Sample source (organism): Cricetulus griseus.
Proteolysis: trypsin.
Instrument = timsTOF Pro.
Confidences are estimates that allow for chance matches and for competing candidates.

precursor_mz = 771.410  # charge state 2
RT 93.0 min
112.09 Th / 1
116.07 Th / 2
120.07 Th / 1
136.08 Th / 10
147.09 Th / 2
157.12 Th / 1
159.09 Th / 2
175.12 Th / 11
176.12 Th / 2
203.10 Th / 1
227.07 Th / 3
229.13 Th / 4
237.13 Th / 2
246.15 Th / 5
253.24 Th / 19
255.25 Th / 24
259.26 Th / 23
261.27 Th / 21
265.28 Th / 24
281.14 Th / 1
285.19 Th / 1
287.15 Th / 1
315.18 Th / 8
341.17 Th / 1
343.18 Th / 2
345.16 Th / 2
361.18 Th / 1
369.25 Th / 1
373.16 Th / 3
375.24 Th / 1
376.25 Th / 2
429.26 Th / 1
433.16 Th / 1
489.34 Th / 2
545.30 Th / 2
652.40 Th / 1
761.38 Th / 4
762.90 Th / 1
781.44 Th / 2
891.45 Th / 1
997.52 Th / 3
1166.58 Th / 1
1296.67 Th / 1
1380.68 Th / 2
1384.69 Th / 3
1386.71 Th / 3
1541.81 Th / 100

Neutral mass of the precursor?
Neutral mass: 1540.805 Da; formula: (m/z − 1.00728) × 2.

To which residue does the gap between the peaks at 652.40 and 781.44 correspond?
The observed gap, 129.04, agrees with the residue mass of glutamate (E), 129.04.

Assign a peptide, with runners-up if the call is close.
(tmtpro)-ALYESELADAR 99%

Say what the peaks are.
- y1, 175.12
- y2, 246.15
- y3, 361.18
- y5, 545.30
- y7, 761.38
- y10, 1166.58
- b1, 376.25
- b2, 489.34
- b3, 652.40
- b4, 781.44
- b6, 997.52
- b9, 1296.67
- y3-H2O, 343.18
- precursor-NH3++, 762.90
- precursor, 1541.81
- Y immonium, 136.08

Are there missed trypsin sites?
It has none.

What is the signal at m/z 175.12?
m/z 175.12, ion y1, the last residue (R), charge 1+.

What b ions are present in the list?
b1, b2, b3, b4, b6 and b9.

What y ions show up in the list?
y1, y2, y3, y5, y7 and y10.